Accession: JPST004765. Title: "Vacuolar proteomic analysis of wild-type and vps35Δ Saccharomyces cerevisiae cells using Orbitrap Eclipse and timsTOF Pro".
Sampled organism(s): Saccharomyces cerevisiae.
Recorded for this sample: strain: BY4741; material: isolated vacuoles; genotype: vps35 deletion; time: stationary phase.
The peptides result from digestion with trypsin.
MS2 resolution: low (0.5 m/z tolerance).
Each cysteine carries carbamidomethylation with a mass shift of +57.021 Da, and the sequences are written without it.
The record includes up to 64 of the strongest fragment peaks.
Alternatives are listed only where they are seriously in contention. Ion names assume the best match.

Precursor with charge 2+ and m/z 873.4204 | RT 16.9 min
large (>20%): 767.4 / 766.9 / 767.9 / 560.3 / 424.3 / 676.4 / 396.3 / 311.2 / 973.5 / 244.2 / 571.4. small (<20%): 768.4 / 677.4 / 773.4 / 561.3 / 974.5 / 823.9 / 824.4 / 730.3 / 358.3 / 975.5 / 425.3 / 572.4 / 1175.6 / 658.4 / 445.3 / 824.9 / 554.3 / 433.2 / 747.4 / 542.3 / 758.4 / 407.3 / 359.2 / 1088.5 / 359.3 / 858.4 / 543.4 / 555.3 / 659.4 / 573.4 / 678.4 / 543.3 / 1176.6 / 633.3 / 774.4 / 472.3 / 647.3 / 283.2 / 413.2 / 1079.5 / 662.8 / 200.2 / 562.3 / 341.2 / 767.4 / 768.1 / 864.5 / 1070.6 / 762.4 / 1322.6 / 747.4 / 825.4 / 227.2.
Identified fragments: 227.2 -> y2-NH3; 244.2 -> y2; 283.2 -> a3; 311.2 -> b3; 341.2 -> y3-H2O; 359.2 -> y3; 396.3 -> a4; 407.3 -> b4-NH3; 424.3 -> b4; 425.3 -> b4 M+1; 554.3 -> b5-NH3; 571.4 -> b5; 572.4 -> b5 M+1; 676.4 -> y6; 677.4 -> y6 M+1; 730.3 -> y7-NH3; 747.4 -> y7; 766.9 -> y14(2+); 773.4 -> b7; 774.4 -> b7 M+1; 823.9 -> y15(2+); 858.4 -> y8-H2O; 864.5 -> prec-H2O(2+); 973.5 -> y9; 974.5 -> y9 M+1; 1088.5 -> y10; 1175.6 -> y11; 1176.6 -> y11 M+1; 1322.6 -> y12
Proposed peptide: VNPIFSDPEAPGYDPK - secure
Monoisotopic mass: 1744.8308 Da; Backbone bonds with an ion: 11 of 15; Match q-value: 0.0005; Organism: Saccharomyces cerevisiae; Neutral mass: 1744.826 Da; Cleavage: one end was not made by the enzyme; Order not fixed by the main ion series: P8-E9, P11-Y13, P15-K16